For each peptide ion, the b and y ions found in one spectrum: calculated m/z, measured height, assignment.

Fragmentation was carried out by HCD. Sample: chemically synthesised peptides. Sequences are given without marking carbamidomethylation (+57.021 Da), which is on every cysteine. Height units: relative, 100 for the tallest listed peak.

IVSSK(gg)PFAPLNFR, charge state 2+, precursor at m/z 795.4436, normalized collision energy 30
175.1190 2 y1
213.1598 10 b2
300.1918 4 b3
322.1874 1 y2
436.2303 1 y3
481.2664 2 y8 2+
602.3353 7 y9 2+
629.3617 7 b5
646.3671 17 y5
689.3673 3 y11 2+
717.4042 7 y6
738.9016 3 y12 2+
864.4727 5 y7
944.5200 3 b8
961.5254 100 y8
1203.6633 3 y9
1290.6953 2 y10
1377.7274 7 y11

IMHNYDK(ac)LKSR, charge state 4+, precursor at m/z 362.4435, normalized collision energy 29
175.1190 10 y1
252.1686 2 y4 2+
262.1510 29 y2
337.2214 26 y5 2+
382.1907 3 b3
390.2459 41 y3
394.7349 17 y6 2+
395.8744 9 b9 3+
401.5474 100 y9 3+
445.2276 28 y10 3+
476.2665 27 y7 2+
503.3300 27 y4
533.2880 51 y8 2+
593.3079 8 b9 2+
601.8174 30 y9 2+
673.4355 14 y5
788.4625 24 y6
951.5258 8 y7
1065.5687 6 y8

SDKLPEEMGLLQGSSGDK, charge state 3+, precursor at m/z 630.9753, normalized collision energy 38
147.1128 22 y1
203.0663 5 b2
262.1397 14 y2
319.1612 23 y3
331.1612 8 b3
339.6563 2 y7 2+
396.1983 2 y8 2+
400.1953 4 b7 2+
406.1932 30 y4
444.2453 27 b4
493.2253 19 y5
494.2262 7 b9 2+
541.2980 3 b5
550.2467 100 y6
670.3406 8 b6
678.3053 41 y7
791.3893 53 y8
799.3832 21 b7
904.4734 7 y9
961.4949 19 y10
987.4452 25 b9
1092.5354 3 y11
1100.5293 9 b10

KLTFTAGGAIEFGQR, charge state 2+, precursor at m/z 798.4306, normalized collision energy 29
175.1190 34 y1
242.1863 31 b2
303.1775 5 y2
343.2340 19 b3
360.1990 11 y3
490.3024 13 b4
507.2674 31 y4
591.3501 11 b5
636.3100 19 y5
662.3872 18 b6
719.4086 7 b7
749.3940 20 y6
776.4301 8 b8
820.4312 10 y7
847.4672 5 b9
877.4526 33 y8
934.4741 100 y9
960.5513 6 b10
1005.5112 89 y10
1089.5939 10 b11
1106.5588 84 y11
1253.6273 49 y12
1354.6750 70 y13
1467.7590 21 y14